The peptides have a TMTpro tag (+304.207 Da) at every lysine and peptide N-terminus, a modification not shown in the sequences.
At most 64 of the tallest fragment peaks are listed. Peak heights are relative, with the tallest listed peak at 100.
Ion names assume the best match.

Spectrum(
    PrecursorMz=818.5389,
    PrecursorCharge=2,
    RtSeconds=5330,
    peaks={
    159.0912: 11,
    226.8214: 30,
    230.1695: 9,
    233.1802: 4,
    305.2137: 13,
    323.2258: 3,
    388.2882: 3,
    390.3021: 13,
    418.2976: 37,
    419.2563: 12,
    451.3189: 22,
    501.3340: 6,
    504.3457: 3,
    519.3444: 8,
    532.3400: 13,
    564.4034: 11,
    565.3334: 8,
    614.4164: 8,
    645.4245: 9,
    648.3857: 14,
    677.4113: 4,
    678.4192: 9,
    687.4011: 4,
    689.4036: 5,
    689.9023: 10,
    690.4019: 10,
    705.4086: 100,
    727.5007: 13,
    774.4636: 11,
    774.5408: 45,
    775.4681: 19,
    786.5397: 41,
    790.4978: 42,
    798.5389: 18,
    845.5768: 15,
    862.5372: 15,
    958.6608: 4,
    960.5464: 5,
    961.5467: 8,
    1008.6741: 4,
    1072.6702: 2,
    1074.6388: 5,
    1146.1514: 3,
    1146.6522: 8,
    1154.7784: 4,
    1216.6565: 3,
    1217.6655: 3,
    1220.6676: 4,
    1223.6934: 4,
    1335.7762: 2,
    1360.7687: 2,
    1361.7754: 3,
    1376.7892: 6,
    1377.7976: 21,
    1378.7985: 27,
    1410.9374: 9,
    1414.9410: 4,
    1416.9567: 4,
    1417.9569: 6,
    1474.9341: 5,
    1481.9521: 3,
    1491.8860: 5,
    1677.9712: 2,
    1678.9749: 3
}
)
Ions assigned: y(1) +K (451.32), y(2) +I (564.40), y(4) +PI (774.54), y(5) +A (845.58), y(6) +L (958.66), b(1) +L (418.30), b(2) +M(+15.99) (565.33), b(3) +L (678.42), b(5) +LA (862.54), b(7) +PI (1072.67), y(8)-CH4SO (1154.78), b(2)-CH4SO (501.33), b(3)-CH4SO (614.42), b(4)-CH4SO (727.50), b(5)-CH4SO (798.54), b(7)-CH4SO (1008.67), a(1) (390.30), precursor-CH4SO(2+) (786.54), intact tag (305.21)
Candidate sequences:
- LM(+15.99)LLAPIIK, very strong, 99%
Modifications: oxidation on M2 | Theoretical neutral mass: 1635.0654 Da | Error: -1.3 ppm | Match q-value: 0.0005 | Observed mass: 1635.063 Da | Stretches of unproven order: P6-I7
Likely also present: NLIEWLPGSTIWAGKR [z=3] - b(2) (532.34), b(3) (645.42), b(4) (774.46), b(5) (960.55), y(10) (1376.79)

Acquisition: The proteins had been digested by trypsin. Which instrument? Orbitrap Fusion Lumos.